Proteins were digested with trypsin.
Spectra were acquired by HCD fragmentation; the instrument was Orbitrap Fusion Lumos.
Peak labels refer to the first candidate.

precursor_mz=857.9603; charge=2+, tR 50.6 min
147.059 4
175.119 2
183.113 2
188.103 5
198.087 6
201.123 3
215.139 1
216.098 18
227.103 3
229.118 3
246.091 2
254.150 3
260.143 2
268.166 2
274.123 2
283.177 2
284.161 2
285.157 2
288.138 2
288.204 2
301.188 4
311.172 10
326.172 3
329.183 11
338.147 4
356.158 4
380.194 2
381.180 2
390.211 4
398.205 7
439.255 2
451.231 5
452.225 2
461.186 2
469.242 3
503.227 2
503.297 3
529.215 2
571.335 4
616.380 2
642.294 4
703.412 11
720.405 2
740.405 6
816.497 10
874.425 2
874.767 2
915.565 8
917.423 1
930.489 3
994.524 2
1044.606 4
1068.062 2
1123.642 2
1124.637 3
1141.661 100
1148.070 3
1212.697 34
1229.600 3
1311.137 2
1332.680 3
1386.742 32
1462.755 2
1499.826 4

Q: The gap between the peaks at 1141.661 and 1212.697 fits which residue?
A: Gap 71.036: alanine (A), residue mass 71.037.

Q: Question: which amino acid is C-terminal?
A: Residue: arginine (R).

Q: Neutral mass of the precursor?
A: It is 1713.906 Da, since (m/z − 1.00728) × 2 gives that value.

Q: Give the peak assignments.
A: {"y1": 175.12, "y3": 390.21, "y4": 503.30, "y5": 616.38, "y6": 703.41, "y7": 816.50, "y8": 915.57, "y9": 1044.61, "y10": 1141.66, "y10^2+": 571.34, "y11": 1212.70, "y12": 1386.74, "y13": 1499.83, "b2": 216.10, "b3": 329.18, "b4": 503.23, "y10-H2O": 1123.64, "y10-NH3": 1124.64, "b2-H2O": 198.09, "b3-H2O": 311.17, "a2": 188.10, "a3": 301.19, "internal-IS-H2O": 183.11, "internal-IS": 201.12, "internal-TL": 215.14, "internal-PE": 227.10, "internal-EV": 229.12, "internal-C(pam)A": 246.09, "internal-LC(pam)-CO": 260.14, "internal-LC(pam)": 288.14, "internal-PEV": 326.17, "internal-PEVI": 439.26}

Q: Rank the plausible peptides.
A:
1) NTLC(pam)APEVISLINTR (0.90)